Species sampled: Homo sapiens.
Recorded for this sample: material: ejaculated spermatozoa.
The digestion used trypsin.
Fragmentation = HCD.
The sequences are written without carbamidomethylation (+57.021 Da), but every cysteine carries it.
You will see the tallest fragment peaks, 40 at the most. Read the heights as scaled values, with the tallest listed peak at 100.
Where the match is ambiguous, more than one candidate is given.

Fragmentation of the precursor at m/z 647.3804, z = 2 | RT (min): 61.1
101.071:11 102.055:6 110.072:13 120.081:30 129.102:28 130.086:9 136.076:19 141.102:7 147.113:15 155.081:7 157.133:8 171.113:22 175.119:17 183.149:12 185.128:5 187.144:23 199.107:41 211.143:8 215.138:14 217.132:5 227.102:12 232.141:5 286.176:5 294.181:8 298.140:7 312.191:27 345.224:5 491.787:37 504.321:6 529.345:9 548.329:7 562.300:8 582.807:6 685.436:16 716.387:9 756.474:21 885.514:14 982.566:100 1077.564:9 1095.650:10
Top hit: TPLPEAGVAILGR
Confidence: 0.99
Monoisotopic mass: 1292.7452 Da
Precursor mass error: +0.8 ppm
Explained intensity: 64%
Backbone bonds with an ion: 9 of 12
Protein match: Serine protease 55 (PRSS55, Q6UWB4)
Neutral mass: 1292.746 Da
Order not fixed by the main ion series: T1-P2, G7-V8, A9-I10
Marked peaks:
102.055	Imm-E
157.133	AI-CO internal
171.113	a(2)
175.119	y(1)
183.149	PL-CO internal
185.128	AI internal
199.107	b(2)
211.143	PL internal
227.102	PE internal
232.141	y(2)
294.181	b(3)-H2O
298.140	PEA internal
312.191	b(3)
345.224	y(3)
491.787	y(10)^2+
529.345	y(5)
548.329	y(11)^2+
685.436	y(7)
756.474	y(8)
885.514	y(9)
982.566	y(10)
1095.650	y(11)